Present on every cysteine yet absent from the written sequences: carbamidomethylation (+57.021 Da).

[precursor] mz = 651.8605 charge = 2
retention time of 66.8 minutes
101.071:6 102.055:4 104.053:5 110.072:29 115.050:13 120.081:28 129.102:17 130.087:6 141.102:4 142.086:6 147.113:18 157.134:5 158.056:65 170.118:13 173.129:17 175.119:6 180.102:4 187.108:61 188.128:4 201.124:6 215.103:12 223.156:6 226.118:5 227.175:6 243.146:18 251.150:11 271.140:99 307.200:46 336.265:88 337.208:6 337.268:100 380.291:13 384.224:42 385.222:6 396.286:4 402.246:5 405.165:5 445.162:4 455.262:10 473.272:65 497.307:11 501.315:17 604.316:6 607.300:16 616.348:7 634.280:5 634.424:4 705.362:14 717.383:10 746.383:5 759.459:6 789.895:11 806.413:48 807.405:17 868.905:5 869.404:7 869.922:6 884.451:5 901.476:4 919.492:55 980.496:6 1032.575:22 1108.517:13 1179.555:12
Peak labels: 147.113 (y1), 473.272 (y5), 604.316 (y6), 705.362 (y7), 806.413 (y8), 919.492 (y9), 1032.575 (y10), 158.056 (b1), 271.140 (b2), 384.224 (b3), 497.307 (b4), 129.102 (y1-H2O), 130.087 (y1-NH3), 455.262 (y5-H2O), 901.476 (y9-H2O), 243.146 (a2), 226.118 (internal-PAG), 227.175 (internal-II), 104.053 (imm M)
Likeliest peptide: [Carbamyl]-NIILTTMPAGTK (very high)
Molecular formula: C56H99N15O18S
Cleavages seen: 8 of 11
From protein: Nuclear factor related to kappa-B-binding protein (NFRKB, Q6P4R8)
Protein's organism: Homo sapiens
Residues whose order the peaks leave open: P8-T11

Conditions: Species of origin: Homo sapiens. Proteins were subjected to digestion with trypsin. Fragmentation by HCD.